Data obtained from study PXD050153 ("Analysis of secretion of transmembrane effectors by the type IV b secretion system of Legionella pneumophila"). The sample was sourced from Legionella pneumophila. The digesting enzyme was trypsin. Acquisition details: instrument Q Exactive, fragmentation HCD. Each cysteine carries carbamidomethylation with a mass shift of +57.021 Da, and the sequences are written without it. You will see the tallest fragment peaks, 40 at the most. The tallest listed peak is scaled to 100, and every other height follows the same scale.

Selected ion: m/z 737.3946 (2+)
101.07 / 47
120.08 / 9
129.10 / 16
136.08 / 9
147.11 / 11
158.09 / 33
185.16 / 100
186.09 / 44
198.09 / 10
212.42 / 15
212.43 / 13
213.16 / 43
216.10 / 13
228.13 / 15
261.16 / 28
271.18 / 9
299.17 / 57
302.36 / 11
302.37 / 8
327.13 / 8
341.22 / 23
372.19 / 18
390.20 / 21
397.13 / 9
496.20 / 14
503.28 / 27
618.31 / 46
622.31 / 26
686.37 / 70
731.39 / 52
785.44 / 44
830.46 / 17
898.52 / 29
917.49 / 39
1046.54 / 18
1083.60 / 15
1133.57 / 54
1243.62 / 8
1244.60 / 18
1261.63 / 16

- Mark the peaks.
  y1 (147.11) | y2 (261.16) | y3 (390.20) | y4 (503.28) | y5 (618.31) | y6 (731.39) | y7 (830.46) | y8 (917.49) | y9 (1046.54) | y10 (1133.57) | y11 (1261.63) | b2 (213.16) | b3 (341.22) | y1-H2O (129.10) | y3-H2O (372.19) | y11-H2O (1243.62) | y11-NH3 (1244.60) | y11-H2O 2+ (622.31) | a2 (185.16) | internal-QS-H2O (198.09) | internal-QS (216.10) | internal-VQ (228.13) | imm(Q) (101.07)

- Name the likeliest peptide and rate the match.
  LVQSESVIDIENK (very high)

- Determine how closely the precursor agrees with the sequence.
  The expected m/z is 737.3934, making the error +1.6 ppm.